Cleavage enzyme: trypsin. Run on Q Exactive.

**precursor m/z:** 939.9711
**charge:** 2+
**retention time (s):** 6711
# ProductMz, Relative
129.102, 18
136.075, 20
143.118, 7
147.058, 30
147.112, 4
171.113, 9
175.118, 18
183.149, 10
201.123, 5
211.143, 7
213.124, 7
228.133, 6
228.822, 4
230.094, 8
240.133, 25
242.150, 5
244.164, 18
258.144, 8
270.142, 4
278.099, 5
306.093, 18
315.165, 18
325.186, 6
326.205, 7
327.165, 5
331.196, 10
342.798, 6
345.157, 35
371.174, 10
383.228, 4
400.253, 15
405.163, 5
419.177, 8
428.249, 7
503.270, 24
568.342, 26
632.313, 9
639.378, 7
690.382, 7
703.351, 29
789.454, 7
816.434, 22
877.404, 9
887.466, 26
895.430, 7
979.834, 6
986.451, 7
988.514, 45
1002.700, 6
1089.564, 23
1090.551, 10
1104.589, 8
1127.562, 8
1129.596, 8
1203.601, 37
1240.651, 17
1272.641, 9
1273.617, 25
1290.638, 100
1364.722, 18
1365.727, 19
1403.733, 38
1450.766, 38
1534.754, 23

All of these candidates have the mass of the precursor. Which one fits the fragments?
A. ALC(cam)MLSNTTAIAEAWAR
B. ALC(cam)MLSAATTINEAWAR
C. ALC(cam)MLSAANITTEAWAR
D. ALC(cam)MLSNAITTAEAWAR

A.

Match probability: 0.90
Fragment annotation: 1290.638 -> y12 | 988.514 -> y9 | 1403.733 -> y13 | 1203.601 -> y11 | 345.157 -> b3 | 703.351 -> y6 | 887.466 -> y8 | 1273.617 -> y12-NH3 | 503.270 -> y4 | 1089.564 -> y10 | 1534.754 -> y14 | 816.434 -> y7 | 315.165 -> int(LSN) | 175.118 -> y1 | 632.313 -> y5 | 1272.641 -> y12-H2O | 895.430 -> y16-H2O++ | 405.163 -> int(LC(cam)M) | 201.123 -> int(LS)